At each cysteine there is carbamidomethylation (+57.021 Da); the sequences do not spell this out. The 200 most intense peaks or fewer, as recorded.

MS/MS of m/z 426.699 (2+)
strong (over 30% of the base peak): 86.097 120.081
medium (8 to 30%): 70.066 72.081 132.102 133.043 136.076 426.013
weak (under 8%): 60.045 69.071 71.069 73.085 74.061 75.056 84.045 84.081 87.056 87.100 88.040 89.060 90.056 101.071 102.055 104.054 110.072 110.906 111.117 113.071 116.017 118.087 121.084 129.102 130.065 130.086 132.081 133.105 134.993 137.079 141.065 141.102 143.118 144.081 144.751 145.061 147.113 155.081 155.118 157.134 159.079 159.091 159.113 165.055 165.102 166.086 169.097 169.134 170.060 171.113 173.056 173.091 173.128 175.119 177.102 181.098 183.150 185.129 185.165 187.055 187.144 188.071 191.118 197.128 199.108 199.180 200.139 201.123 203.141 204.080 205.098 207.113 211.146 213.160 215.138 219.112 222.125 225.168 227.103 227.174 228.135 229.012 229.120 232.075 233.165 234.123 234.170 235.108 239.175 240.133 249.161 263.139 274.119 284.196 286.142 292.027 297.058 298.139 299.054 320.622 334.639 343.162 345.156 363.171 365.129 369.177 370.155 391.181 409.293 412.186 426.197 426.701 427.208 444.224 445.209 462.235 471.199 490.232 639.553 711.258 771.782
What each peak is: [(132.102, "y1 +L"), (203.141, "y2 +A"), (363.171, "y3 +C"), (173.056, "b2 +DG"), (286.142, "b3 +L"), (343.162, "b4 +G"), (490.232, "b5 +F"), (185.129, "y2-H2O"), (88.040, "a1"), (145.061, "a2"), (462.235, "a5"), (426.701, "precursor++"), (143.118, "internal GL-CO"), (171.113, "internal GL"), (177.102, "internal GF-CO"), (204.080, "internal CA-CO"), (205.098, "internal GF"), (228.135, "internal GLG"), (232.075, "internal CA"), (365.129, "internal GFC"), (86.097, "immonium L/I"), (120.081, "immonium F"), (133.043, "immonium C(cam)"), (87.100, "immonium L/I iso1"), (121.084, "immonium F iso1"), (133.105, "y1 iso1")]
Proposed peptide: DGLGFCAL - toss-up, 60%
Observed mass: 851.383 Da

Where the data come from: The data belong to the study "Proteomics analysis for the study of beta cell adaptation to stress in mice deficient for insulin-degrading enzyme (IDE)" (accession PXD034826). The sample was obtained from Mus musculus. Conditions of this sample: strain: NOD; material: pancreatic islets. The protease here was trypsin. The data come from timsTOF. Peaks come from MaxQuant's processed lists, in which most multiply charged fragments are given as 1+.